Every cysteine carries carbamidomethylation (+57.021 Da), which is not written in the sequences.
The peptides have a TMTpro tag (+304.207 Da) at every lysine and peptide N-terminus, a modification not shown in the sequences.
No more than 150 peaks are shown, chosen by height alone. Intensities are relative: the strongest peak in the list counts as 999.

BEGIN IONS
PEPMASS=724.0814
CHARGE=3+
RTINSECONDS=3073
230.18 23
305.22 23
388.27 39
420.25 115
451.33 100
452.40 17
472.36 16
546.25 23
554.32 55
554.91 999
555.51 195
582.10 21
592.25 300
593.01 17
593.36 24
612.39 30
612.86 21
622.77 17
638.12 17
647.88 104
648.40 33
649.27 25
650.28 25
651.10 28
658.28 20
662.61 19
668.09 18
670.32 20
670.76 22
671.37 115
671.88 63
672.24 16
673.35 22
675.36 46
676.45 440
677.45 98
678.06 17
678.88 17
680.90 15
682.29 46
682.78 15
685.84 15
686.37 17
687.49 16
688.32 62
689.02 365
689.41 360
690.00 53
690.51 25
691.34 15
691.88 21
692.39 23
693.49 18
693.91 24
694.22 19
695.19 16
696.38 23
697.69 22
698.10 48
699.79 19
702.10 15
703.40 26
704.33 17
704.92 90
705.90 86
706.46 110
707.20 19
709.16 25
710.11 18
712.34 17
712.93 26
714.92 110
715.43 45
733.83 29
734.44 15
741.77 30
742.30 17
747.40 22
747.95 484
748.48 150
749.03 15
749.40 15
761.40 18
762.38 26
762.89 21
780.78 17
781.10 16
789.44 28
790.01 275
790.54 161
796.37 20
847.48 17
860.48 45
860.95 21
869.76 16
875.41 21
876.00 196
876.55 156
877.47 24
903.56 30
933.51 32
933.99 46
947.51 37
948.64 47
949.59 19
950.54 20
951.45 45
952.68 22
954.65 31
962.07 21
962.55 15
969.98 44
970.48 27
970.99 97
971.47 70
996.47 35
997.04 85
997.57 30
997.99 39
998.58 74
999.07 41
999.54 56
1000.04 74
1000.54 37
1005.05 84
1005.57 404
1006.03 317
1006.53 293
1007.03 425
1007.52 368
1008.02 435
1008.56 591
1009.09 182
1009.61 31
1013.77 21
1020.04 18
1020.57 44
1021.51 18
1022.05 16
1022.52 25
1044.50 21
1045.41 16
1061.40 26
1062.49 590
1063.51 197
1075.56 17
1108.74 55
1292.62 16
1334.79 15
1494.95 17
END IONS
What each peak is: 451.33 -> y1 +K, 676.45 -> y3 +PQ, 1108.74 -> y4 +K, 554.91 -> y4^2, 612.39 -> y5^2 +D, 647.88 -> y6^2 +A, 704.92 -> y7^2 +N, 790.01 -> y9^2 +GL, 876.00 -> y11^2 +GD, 420.25 -> b1 +D, 592.25 -> b3 +GD, 762.38 -> b5 +GL, 947.51 -> b7 +NA, 1062.49 -> b8 +D, 747.95 -> b9^2 +K, 860.48 -> b11^2 +PQ, 1044.50 -> b8-18, 452.40 -> y1 iso1, 677.45 -> y3 iso1, 1045.41 -> b8-18 iso1, 1063.51 -> b8 iso1
Suggested sequence: DGDGLNADKPQK (99%)
Modified residues: only the fixed ones; Elemental formula: C75[13C]21H159N19[15N]6O30; Explained intensity: 35%; Cleavages seen: 8 of 11; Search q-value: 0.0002; Observed mass: 2169.222 Da; Order not fixed by the main ion series: G2-D3, G4-L5, P10-Q11

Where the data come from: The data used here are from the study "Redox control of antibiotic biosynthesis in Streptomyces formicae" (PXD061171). The origin of the sample is Streptomyces formicae. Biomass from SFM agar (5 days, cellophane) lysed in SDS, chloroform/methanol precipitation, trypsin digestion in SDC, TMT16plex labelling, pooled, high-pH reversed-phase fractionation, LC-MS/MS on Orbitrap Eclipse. Experimental condition: material: whole-cell biomass; medium: SFM agar; time: 5 days growth. The digesting enzyme was trypsin. Instrument: Orbitrap Eclipse; fragmentation: CID. The fragment scans are low resolution (about ±0.5 m/z).